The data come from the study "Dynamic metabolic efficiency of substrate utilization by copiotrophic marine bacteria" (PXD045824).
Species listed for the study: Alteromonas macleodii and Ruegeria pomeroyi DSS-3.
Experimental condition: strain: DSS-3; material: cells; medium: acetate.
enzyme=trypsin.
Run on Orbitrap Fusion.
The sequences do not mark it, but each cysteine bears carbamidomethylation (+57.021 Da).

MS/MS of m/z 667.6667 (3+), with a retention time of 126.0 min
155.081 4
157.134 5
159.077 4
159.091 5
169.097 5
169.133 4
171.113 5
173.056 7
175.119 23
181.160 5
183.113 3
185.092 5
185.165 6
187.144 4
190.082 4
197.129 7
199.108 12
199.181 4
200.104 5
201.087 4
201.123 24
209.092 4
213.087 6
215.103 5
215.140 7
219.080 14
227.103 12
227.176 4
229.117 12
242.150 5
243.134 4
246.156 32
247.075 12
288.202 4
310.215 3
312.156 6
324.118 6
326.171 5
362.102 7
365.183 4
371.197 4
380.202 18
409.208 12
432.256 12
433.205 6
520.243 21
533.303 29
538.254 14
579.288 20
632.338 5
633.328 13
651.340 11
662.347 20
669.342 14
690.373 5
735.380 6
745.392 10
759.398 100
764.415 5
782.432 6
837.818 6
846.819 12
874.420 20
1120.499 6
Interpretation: EPDLTLLVDMDPETGLSR (99%)
Elemental formula: C85H141N21O32S | Theoretical neutral mass: 1999.9772 Da | Explained intensity: 66% | Bond coverage: 10 of 17 | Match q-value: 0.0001 | Protein match: Thymidylate kinase (tmk, Q5LPV9) | Position in protein: 129-146 | Protein's organism: Ruegeria pomeroyi | Measured neutral mass: 1999.978 Da | Residues whose order the peaks leave open: E1-P2, D3-L6, D9-M10, G15-S17
Fragment matches:
* 159.077 = TG internal
* 171.113 = GL internal
* 175.119 = y1
* 183.113 = LS-18 internal
* 185.092 = PD-28 internal
* 187.144 = LT-28 internal
* 197.129 = LT-18 internal
* 199.108 = a2
* 199.181 = LL-28 internal
* 201.123 = LS internal
* 209.092 = b2-18
* 213.087 = PD internal
* 215.103 = VD internal
* 215.140 = LT internal
* 219.080 = DM-28 internal
* 227.103 = b2
* 227.176 = LL internal
* 229.117 = DL internal
* 247.075 = DM internal
* 324.118 = b3-18
* 326.171 = PDL internal
* 362.102 = DMD internal
* 371.197 = y7-18^2+
* 380.202 = y7^2+
* 432.256 = y4
* 533.303 = y5
* 538.254 = b5-18
* 651.340 = b6-18
* 662.347 = y6
* 669.342 = b6
* 759.398 = y7
* 764.415 = b7-18
* 782.432 = b7
* 874.420 = y8
* 1120.499 = y10